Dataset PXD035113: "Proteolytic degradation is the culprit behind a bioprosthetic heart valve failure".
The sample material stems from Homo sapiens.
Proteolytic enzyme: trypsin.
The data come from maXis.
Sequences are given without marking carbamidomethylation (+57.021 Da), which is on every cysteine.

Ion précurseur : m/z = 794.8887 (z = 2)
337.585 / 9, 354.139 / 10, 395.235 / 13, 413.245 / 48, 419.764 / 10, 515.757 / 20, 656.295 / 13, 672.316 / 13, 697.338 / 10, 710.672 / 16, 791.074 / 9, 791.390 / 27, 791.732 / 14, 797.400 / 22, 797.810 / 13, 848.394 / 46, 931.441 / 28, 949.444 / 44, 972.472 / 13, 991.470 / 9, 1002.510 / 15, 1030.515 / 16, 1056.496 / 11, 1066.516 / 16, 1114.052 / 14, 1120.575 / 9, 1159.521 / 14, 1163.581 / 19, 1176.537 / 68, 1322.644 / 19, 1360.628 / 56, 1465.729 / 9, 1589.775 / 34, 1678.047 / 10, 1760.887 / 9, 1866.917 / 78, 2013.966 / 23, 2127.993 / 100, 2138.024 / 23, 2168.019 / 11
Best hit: FTCTVTHTDLPSPL
Reliability: tentative
Observed mass: 1587.763 Da
Fragment annotation:
  1176.537 b10
  1360.628 b12
  413.245 y4
  1322.644 y12-H2O
  395.235 y4-H2O
  354.139 internal-HTD